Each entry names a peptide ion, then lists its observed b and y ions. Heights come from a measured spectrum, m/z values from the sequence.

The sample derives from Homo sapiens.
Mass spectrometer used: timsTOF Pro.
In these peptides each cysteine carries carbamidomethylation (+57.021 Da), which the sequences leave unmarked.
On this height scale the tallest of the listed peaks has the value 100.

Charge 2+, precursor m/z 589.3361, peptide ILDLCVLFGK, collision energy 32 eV
342.202 76 b_3
723.386 100 y_6
836.470 53 y_7
951.497 47 y_8
1064.581 58 y_9

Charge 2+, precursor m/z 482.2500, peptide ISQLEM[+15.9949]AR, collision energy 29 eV
329.182 77 b_3
393.191 29 y_3
442.266 45 b_4
522.234 46 y_4
571.309 43 b_5
635.318 91 y_5
763.377 58 y_6
850.409 100 y_7

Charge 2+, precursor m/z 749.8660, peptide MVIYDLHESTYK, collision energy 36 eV
231.116 32 b_2
344.200 100 b_3
627.298 36 y_5
877.441 37 y_7
992.468 32 y_8
1088.508 22 b_9
1268.616 40 y_10

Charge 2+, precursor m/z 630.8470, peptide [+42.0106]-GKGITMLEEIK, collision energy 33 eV
228.134 74 b_2
518.282 45 y_4
630.328 66 b_6
631.366 75 y_5
743.412 100 b_7
1033.560 89 y_9

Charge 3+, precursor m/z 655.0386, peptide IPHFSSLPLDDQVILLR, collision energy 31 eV
288.203 58 y_2
401.287 37 y_3
440.240 67 b_8^2+
514.371 79 y_4
554.295 41 b_10^2+
582.303 33 b_5
591.348 69 y_10^2+
613.440 69 y_5
669.336 27 b_6
675.838 69 b_12^2+
741.498 20 y_6
782.420 100 b_7
856.525 57 y_7
971.552 39 y_8
992.556 41 b_9
1084.636 43 y_9
1181.689 29 y_10

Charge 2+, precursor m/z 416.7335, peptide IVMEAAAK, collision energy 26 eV
289.187 100 y_3
360.224 35 y_4
489.267 42 y_5
620.307 74 y_6
719.376 67 y_7

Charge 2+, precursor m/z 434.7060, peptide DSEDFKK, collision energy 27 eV
275.208 72 y_2
332.109 12 b_3
422.276 86 y_3
537.303 100 y_4
666.346 89 y_5
753.378 8 y_6